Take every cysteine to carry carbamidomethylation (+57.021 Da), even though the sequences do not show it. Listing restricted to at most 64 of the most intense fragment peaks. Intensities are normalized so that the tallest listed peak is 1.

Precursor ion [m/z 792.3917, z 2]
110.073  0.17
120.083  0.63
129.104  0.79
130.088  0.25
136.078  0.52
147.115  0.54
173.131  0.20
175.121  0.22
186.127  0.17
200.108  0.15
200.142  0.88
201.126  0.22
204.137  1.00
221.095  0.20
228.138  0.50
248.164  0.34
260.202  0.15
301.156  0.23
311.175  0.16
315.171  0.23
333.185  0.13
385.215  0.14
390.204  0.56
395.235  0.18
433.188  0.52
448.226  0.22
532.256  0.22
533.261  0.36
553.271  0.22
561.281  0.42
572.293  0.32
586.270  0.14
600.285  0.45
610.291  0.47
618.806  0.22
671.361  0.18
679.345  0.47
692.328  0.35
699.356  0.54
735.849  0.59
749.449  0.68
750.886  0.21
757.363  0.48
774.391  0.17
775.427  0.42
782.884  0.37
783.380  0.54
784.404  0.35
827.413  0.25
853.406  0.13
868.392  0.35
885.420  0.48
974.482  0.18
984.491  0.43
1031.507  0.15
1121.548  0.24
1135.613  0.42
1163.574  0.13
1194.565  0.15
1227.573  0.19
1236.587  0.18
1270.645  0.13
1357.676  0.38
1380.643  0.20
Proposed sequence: ISFDHVQFGYGEGK
Posterior probability: 0.99
Modifications: none
Formula: C73H102N18O22
Theoretical neutral mass: 1582.7416 Da
Error: +17.2 ppm
Intensity explained: 66%
Cleavages seen: 13 of 13
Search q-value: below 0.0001
Observed mass: 1582.769 Da
Marked peaks: Imm-H (110.073) | Imm-F (120.083) | y1-H2O (129.104) | y1-NH3 (130.088) | Imm-Y (136.078) | y1 (147.115) | a2 (173.131) | y2-H2O (186.127) | internal VQ-CO (200.142) | b2 (201.126) | y2 (204.137) | internal GY (221.095) | internal VQ (228.138) | y3-H2O (315.171) | y3 (333.185) | y4 (390.204) | y5 (553.271) | y10^2 (561.281) | a5 (572.293) | b5 (600.285) | y6 (610.291) | a6 (671.361) | y12^2 (692.328) | b6 (699.356) | y13^2 (735.849) | y7 (757.363) | precursor-H2O^2 (783.380) | b7 (827.413) | y8-NH3 (868.392) | y8 (885.420) | b8 (974.482) | y9 (984.491) | b9 (1031.507) | y10 (1121.548) | b10 (1194.565) | y11 (1236.587) | b12 (1380.643)

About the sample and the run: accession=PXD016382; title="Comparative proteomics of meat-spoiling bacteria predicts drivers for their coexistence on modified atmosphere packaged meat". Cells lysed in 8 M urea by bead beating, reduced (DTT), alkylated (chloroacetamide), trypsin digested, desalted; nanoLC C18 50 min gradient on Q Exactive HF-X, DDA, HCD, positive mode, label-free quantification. Sample conditions: material: bacterial cells; medium: meat simulation medium; time: exponential growth phase. Cleavage enzyme: trypsin. Measured on Q Exactive HF-X (HCD).